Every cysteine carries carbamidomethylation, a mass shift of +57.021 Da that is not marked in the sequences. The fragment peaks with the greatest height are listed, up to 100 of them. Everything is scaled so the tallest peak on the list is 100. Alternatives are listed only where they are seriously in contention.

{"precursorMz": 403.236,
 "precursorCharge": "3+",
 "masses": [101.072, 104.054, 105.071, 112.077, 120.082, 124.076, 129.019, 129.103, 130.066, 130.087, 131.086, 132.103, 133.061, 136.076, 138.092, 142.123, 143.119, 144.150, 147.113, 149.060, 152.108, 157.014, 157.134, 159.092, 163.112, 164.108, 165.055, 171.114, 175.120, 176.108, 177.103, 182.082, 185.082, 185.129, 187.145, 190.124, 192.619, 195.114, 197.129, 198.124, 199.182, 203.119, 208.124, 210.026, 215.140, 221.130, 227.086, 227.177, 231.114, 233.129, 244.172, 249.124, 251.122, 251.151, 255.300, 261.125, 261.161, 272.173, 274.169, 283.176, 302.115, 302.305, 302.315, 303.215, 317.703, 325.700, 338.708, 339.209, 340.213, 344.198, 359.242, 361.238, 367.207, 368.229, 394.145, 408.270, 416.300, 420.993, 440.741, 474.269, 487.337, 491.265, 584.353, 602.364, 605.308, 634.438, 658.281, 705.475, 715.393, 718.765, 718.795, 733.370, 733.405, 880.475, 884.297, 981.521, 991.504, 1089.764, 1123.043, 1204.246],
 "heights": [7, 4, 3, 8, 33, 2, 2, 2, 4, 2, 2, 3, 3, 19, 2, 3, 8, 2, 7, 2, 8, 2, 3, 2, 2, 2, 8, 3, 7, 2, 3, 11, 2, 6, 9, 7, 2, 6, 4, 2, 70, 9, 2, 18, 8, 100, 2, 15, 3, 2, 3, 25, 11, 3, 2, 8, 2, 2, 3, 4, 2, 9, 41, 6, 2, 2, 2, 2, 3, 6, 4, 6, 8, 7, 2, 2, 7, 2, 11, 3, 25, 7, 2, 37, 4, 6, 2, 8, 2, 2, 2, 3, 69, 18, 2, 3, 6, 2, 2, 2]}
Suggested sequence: LLTFMDALRK [99%]
Theoretical neutral mass: 1206.6795 Da; Backbone bonds with an ion: 8 of 9; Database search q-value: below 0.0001; From protein: PIWIL3 (PIWIL3, E1B838); Measured neutral mass: 1206.686 Da
Peak labels: {"immonium M": 104.05, "immonium F": 120.08, "y1-H2O+": 129.10, "y1-NH3+": 130.09, "y1+": 147.11, "int AL-CO": 157.13, "int AL": 185.13, "int LT-CO": 187.15, "int LT-H2O": 197.13, "a2+": 199.18, "int LT": 215.14, "int TF-CO": 221.13, "b2+": 227.18, "int TF-H2O": 231.11, "y4++": 244.17, "int TF": 249.12, "y2+": 303.22, "y6++": 367.21, "int FMD": 394.15, "y3+": 416.30, "y7++": 440.74, "y4+": 487.34, "y8++": 491.27, "y5-H2O+": 584.35, "y5+": 602.36, "y6-H2O+": 715.39, "y6+": 733.41, "y7+": 880.48, "y8+": 981.52}

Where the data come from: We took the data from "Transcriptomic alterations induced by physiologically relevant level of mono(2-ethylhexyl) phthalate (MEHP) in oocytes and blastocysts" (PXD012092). Organism: Bos taurus. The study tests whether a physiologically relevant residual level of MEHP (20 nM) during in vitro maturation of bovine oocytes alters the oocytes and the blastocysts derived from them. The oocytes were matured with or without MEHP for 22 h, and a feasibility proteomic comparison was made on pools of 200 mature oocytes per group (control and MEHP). Recorded for this sample: material: in vitro matured oocytes (pool of 200). The protein sample was treated with trypsin for digestion. Source instrument: Q Exactive.